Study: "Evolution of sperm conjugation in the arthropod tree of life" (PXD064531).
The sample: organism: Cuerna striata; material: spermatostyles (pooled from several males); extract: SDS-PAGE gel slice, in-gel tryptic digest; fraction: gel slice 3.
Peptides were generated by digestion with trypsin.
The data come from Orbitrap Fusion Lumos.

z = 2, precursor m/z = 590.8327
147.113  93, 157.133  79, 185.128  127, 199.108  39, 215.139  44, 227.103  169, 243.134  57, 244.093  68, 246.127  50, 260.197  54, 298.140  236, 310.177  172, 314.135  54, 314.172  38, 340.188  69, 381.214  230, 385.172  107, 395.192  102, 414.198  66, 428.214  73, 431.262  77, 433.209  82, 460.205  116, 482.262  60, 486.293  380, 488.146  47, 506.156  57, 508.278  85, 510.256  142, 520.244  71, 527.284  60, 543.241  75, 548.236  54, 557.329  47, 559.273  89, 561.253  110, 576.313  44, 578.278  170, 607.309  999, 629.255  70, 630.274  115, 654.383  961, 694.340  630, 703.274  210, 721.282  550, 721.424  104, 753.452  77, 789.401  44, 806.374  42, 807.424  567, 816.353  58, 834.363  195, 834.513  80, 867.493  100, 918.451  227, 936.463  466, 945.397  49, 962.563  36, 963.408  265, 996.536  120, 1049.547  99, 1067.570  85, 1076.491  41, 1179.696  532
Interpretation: LAENVPAPEIK
Assignment confidence: 99%
Modified residues: none
Chemical formula: C53H89N13O17
Matched intensity: 38%
Backbone bonds with an ion: 9 of 10
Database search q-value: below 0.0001
Protein: protein disulfide-isomerase (g.22439, A0A1B6GWW8)
Position in protein: 218-228
Neutral mass: 1179.651 Da
Order not shown by the fragments: P8-E9
Peak assignments:
147.113  93 "y1", 157.133  79 "a2", 185.128  127 "b2", 199.108  39 "?", 215.139  44 "?", 227.103  169 "?", 243.134  57 "?", 244.093  68 "?", 246.127  50 "?", 260.197  54 "y2", 298.140  236 "internal APE", 310.177  172 "?", 314.135  54 "?", 314.172  38 "b3", 340.188  69 "internal PEI", 381.214  230 "?", 385.172  107 "?", 395.192  102 "internal PAPE", 414.198  66 "internal AENV", 428.214  73 "b4", 431.262  77 "?", 433.209  82 "?", 460.205  116 "?", 482.262  60 "?", 486.293  380 "y4", 488.146  47 "?", 506.156  57 "?", 508.278  85 "internal PAPEI", 510.256  142 "b5-17", 520.244  71 "?", 527.284  60 "b5", 543.241  75 "?", 548.236  54 "?", 557.329  47 "y5", 559.273  89 "?", 561.253  110 "?", 576.313  44 "?", 578.278  170 "?", 607.309  999 "b6-17", 629.255  70 "?", 630.274  115 "?", 654.383  961 "y6", 694.340  630 "?", 703.274  210 "?", 721.282  550 "?", 721.424  104 "?", 753.452  77 "y7", 789.401  44 "?", 806.374  42 "?", 807.424  567 "?", 816.353  58 "?", 834.363  195 "?", 834.513  80 "?", 867.493  100 "y8", 918.451  227 "?", 936.463  466 "?", 945.397  49 "?", 962.563  36 "?", 963.408  265 "?", 996.536  120 "y9", 1049.547  99 "?", 1067.570  85 "y10", 1076.491  41 "?", 1179.696  532 "?"
Probably co-isolated: SKEDTC(+57.02)IELSPEAYK (3+, m/z 590.61): y2 310.177, y3 381.214, b4 460.205, b5 561.253, y6 694.340, b6 721.282, y7 807.424, b7 834.363, y8 936.463, b8 963.408, y9 1049.547, b9 1076.491